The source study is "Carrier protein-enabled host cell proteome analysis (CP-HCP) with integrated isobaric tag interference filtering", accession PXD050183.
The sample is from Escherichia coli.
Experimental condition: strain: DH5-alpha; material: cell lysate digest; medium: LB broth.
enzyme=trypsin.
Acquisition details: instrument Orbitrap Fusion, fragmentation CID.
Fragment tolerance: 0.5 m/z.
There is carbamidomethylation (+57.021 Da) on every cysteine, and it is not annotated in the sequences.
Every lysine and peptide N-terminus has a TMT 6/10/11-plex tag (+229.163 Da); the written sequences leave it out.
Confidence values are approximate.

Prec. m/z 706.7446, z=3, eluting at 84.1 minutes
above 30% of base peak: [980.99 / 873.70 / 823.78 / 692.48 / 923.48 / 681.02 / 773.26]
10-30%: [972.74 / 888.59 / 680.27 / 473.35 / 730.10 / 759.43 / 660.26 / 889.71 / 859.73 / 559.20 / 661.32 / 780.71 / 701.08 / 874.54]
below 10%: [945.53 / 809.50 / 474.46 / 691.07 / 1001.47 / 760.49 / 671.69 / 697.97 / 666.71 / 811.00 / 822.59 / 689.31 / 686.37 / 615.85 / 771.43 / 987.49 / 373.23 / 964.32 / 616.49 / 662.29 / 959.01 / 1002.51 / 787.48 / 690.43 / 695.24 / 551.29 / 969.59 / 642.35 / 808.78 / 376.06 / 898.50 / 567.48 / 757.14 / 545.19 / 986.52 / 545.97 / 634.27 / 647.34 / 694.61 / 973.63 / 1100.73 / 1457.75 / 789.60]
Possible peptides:
1) LYRPGTSILEVTGEVVR (prob. 99%)
Modified residues: only the fixed ones
Molecular formula: C92[13C]4H161N24[15N]O28
Monoisotopic mass: 2117.2047 Da
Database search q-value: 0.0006
Taxon: Escherichia coli
Precursor neutral mass: 2117.212 Da
Fragment annotation: 873.70 b(14) 2+, 923.48 b(15) 2+, 972.74 b(16) 2+, 888.59 y(16) 2+ or y(8), 680.27 y(13) 2+ or b(10) 2+, 730.10 b(11) 2+, 759.43 y(7) or b(4), 660.26 y(6), 559.20 y(5), 780.71 b(12) 2+, 701.08 prec-H2O 3+, 1001.47 y(9), 615.85 b(9) 2+, 771.43 b(12)-H2O 2+, 987.49 b(7)-NH3, 373.23 y(3), 1002.51 y(9) isotope, 642.35 y(6)-H2O, 986.52 b(7)-H2O, 634.27 a(3)